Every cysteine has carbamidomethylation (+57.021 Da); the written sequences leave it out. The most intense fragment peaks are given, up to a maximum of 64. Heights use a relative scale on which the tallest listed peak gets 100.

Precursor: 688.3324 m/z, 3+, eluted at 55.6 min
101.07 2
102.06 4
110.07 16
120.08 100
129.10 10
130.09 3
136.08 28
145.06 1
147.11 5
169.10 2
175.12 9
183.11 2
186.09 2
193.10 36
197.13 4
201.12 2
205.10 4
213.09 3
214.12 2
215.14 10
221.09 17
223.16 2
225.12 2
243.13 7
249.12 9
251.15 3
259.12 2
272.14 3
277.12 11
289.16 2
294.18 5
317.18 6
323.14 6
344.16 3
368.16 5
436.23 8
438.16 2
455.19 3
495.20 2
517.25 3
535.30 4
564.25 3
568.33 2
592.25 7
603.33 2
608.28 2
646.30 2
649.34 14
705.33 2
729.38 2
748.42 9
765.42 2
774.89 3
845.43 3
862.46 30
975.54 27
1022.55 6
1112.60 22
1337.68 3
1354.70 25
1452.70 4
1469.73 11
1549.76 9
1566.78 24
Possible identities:
- GYFEPDGGQHLNVNVFNR [near certain, 99%]
Modifications: none
Monoisotopic mass: 2061.9657 Da
Mass error: +4.7 ppm
Explained intensity: 81%
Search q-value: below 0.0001
Source protein: Formate acetyltransferase (pflB, A0AAE6IX37)
Protein positions: 682-699
Ions assigned: 101.07 -> Q immonium; 102.06 -> E immonium; 110.07 -> H immonium; 120.08 -> F immonium; 136.08 -> Y immonium; 175.12 -> y(1); 193.10 -> a(2); 213.09 -> internal-PD; 214.12 -> internal-NV; 221.09 -> b(2); 223.16 -> internal-HL-CO; 249.12 -> internal-FE-CO; 251.15 -> internal-HL; 272.14 -> y(2)-NH3; 277.12 -> internal-FE; 289.16 -> y(2); 368.16 -> b(3); 436.23 -> y(3); 455.19 -> internal-PDGGQ; 535.30 -> y(4); 592.25 -> internal-PDGGQH; 649.34 -> y(5); 748.42 -> y(6); 774.89 -> y(14)-H2O 2+; 845.43 -> y(7)-NH3; 862.46 -> y(7); 975.54 -> y(8); 1112.60 -> y(9); 1337.68 -> y(12)-NH3; 1354.70 -> y(12); 1452.70 -> y(13)-NH3; 1469.73 -> y(13); 1549.76 -> y(14)-NH3; 1566.78 -> y(14)

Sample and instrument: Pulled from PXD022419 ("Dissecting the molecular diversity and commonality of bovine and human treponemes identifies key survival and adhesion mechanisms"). Sample details: material: cell pellet. The digest was prepared with trypsin. Note that the instrument was Q Exactive.